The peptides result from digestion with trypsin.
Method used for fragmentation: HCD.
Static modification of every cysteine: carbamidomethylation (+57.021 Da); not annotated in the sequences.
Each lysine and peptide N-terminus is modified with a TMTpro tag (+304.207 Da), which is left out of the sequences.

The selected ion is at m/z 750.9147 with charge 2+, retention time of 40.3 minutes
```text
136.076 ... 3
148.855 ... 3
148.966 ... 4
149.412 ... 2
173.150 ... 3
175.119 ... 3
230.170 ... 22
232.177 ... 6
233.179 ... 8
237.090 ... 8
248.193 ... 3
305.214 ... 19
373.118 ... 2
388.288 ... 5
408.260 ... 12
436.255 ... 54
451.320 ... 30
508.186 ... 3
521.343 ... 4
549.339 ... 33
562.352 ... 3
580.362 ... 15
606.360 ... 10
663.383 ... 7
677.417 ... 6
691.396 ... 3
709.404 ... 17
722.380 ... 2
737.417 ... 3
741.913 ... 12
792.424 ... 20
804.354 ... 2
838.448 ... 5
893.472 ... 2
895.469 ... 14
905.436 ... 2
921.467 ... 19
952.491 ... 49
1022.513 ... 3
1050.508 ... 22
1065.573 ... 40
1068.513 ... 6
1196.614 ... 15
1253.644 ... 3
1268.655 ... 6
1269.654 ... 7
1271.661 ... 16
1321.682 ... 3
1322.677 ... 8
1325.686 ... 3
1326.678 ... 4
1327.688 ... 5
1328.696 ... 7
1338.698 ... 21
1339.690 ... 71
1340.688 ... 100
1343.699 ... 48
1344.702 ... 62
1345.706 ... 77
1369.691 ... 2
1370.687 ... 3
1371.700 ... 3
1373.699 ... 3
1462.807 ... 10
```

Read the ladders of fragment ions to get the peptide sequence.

Since the precursor at m/z 750.9147 has charge 2+, its neutral mass is 1499.815 Da.

y ladder from the C-terminus, baseline water + proton = 19.018:
y1 451.320: +432.302 = K(+304.21)
y2 580.362: +129.042 = E
y3 709.404: +129.042 = E
y4 838.448: +129.044 = E
y5 895.469: +57.021 = G
y6 952.491: +57.022 = G
y7 1065.573: +113.082 = L/I
Remainder from the last y ion to MH+: 435.25 = M with the terminal +304.21

Stepping through the b ions from the N-terminus, beginning from a proton (1.007):
b1 436.255: +435.248 = M with the terminal +304.21
b2 549.339: +113.084 = L/I
b3 606.360: +57.021 = G
b4 663.383: +57.023 = G
b5 792.424: +129.041 = E
b6 921.467: +129.043 = E
b7 1050.508: +129.041 = E
From the final b ion to the whole peptide (MH+ minus water): 432.30 = K(+304.21)

The matched sequence, MLGGEEEK, has a theoretical mass of 1499.815 Da. The steps do not tell L from I, so the letters chosen there are not shown by the ladders.

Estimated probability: 0.99
Peak labels: 451.32 is y1; 580.36 is y2; 709.40 is y3; 838.45 is y4; 895.47 is y5; 952.49 is y6; 1065.57 is y7; 436.26 is b1; 549.34 is b2; 606.36 is b3; 663.38 is b4; 792.42 is b5; 921.47 is b6; 1050.51 is b7; 562.35 is y2-H2O; 691.40 is y3-H2O; 408.26 is a1; 521.34 is a2; 893.47 is a6; 1022.51 is a7; 741.91 is prec-H2O^2; 305.21 is intact tag